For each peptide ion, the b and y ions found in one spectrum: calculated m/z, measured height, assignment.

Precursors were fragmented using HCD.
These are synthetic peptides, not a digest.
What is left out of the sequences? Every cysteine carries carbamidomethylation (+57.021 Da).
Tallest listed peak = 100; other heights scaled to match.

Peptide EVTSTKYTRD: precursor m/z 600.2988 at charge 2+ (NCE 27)
229.118   22 b2
290.146   3 y2
330.166   9 b3
341.680   1 y5(2+)
391.194   10 y3
392.203   5 y6(2+)
417.198   2 b4
435.719   15 y7(2+)
486.243   100 y8(2+)
518.246   2 b5
533.780   19 b9(2+)
535.777   22 y9(2+)
554.257   30 y4
646.341   1 b6
682.352   21 y5
783.400   17 y6
809.404   2 b7
870.432   22 y7
971.479   41 y8

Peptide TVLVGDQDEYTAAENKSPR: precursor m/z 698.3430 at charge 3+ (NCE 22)
201.123   30 b2
272.172   1 y2
314.207   25 b3
359.204   2 y3
413.276   8 b4
470.297   1 b5
568.788   1 y10(2+)
601.342   1 y5
633.310   1 y11(2+)
690.823   3 y12(2+)
730.384   1 y6
754.852   5 y13(2+)
801.421   1 y7
812.366   8 y14(2+)
840.877   100 y15(2+)
872.458   1 y8
890.411   52 y16(2+)
946.953   69 y17(2+)
973.506   1 y9
996.487   1 y18(2+)
1136.569   1 y10
1265.612   1 y11

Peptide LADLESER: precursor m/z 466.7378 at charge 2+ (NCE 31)
175.119   19 y1
185.128   32 b2
300.155   23 b3
391.194   19 y3
520.236   33 y4
633.320   35 y5
748.347   100 y6
819.384   55 y7

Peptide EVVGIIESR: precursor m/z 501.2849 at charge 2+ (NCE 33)
175.119   12 y1
229.118   28 b2
252.642   1 y4(2+)
262.151   14 y2
309.184   1 y5(2+)
328.187   2 b3
385.208   3 b4
387.229   1 y7(2+)
391.194   19 y3
498.292   1 b5
504.278   69 y4
617.362   17 y5
674.383   100 y6
773.452   73 y7
872.520   1 y8

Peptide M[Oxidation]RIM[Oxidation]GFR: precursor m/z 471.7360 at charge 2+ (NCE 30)
175.119   100 y1
304.144   9 b2
379.209   30 y3
417.228   18 b3
526.244   22 y4
564.263   5 b4
621.285   17 b5
639.328   48 y5
768.353   30 b6

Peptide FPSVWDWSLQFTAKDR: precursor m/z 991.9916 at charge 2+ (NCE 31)
175.119   45 y1
245.128   28 b2
290.146   20 y2
332.160   40 b3
418.241   19 y3
431.229   25 b4
489.278   23 y4
590.326   38 y5
617.308   9 b5
626.328   10 y10(2+)
732.335   55 b6
737.394   48 y6
776.881   38 y12(2+)
826.415   10 y13(2+)
865.453   42 y7
869.931   22 y14(2+)
918.457   89 y15(2+)
978.537   47 y8
1065.569   100 y9
1251.648   94 y10
1366.675   74 y11
1552.754   72 y12
1651.823   7 y13
1738.855   11 y14